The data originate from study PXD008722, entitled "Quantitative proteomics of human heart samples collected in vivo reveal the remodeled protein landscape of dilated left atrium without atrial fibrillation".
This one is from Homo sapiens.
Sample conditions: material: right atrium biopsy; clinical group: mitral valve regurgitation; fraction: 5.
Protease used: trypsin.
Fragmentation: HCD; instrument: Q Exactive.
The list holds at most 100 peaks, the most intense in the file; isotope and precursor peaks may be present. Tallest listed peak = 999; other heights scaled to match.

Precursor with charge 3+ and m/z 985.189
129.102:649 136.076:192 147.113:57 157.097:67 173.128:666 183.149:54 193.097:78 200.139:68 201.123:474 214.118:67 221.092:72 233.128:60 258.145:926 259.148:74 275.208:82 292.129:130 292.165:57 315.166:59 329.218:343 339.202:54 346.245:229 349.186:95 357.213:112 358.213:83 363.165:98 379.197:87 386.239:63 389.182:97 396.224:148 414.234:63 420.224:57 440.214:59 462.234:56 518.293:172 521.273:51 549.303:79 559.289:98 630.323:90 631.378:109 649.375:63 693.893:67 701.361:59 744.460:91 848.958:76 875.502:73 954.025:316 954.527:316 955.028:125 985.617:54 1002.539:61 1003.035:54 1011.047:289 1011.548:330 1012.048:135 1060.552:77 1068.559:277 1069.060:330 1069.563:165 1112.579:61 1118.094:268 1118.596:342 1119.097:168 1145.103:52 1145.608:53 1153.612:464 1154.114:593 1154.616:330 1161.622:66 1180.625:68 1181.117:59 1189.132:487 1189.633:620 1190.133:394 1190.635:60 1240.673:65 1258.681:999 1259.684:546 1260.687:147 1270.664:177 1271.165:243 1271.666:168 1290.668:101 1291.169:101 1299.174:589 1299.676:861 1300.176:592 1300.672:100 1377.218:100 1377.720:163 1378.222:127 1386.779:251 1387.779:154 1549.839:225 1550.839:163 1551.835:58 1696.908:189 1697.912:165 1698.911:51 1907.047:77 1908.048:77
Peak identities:
147.113  y1
275.208  y2
346.245  y3
518.293  y5
631.378  y6
744.460  y7
875.502  y8
1161.622  y11
1258.681  y12
1386.779  y13
693.893  y13^2
1549.839  y14
1696.908  y15
848.958  y15^2
1907.047  y17
954.025  y17^2
1011.047  y18^2
1068.559  y19^2
1118.094  y20^2
1153.612  y21^2
1189.132  y22^2
1270.664  y23^2
1299.174  y24^2
1377.218  y26^2
201.123  b2
258.145  b3
357.213  b4
414.234  b5
129.102  y1-H2O
329.218  y3-NH3
1240.673  y12-H2O
1002.539  y18-NH3^2
1180.625  y22-NH3^2
1290.668  y24-NH3^2
339.202  b4-H2O
396.224  b5-H2O
559.289  b6-H2O
630.323  b7-H2O
701.361  b8-H2O
173.128  a2
386.239  a5
157.097  int. GV
193.097  int. GY-CO
200.139  int. AK
214.118  int. GVG
221.092  int. GY
292.129  int. GYA
292.165  int. YK
315.166  int. DAK
358.213  int. PIF
363.165  int. GYAA
440.214  int. DNPI
521.273  int. PIFY
649.375  int. PIFYK
136.076  imm. Y
259.148  b3 13C
954.527  y17^2 13C
955.028  y17^2 13C2
1003.035  y18-NH3^2 13C
1011.548  y18^2 13C
1012.048  y18^2 13C2
1069.060  y19^2 13C
1069.563  y19^2 13C2
1118.596  y20^2 13C
1119.097  y20^2 13C2
1154.114  y21^2 13C
1154.616  y21^2 13C2
1181.117  y22-NH3^2 13C
1189.633  y22^2 13C
1190.133  y22^2 13C2
1190.635  y22^2 13C3
1259.684  y12 13C
1260.687  y12 13C2
1271.165  y23^2 13C
1271.666  y23^2 13C2
1291.169  y24-NH3^2 13C
1299.676  y24^2 13C
1300.176  y24^2 13C2
1300.672  y24^2 13C3
1377.720  y26^2 13C
1378.222  y26^2 13C2
1387.779  y13 13C
1550.839  y14 13C
1551.835  y14 13C2
1697.912  y15 13C
1698.911  y15 13C2
1908.048  y17 13C
Putative IDs:
1) SLGVGYAAVDNPIFYKPNTAMLLGDAKK	99%
Explained intensity: 96% | Cleavages seen: 22 of 27 | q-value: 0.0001 | Measured neutral mass: 2952.545 Da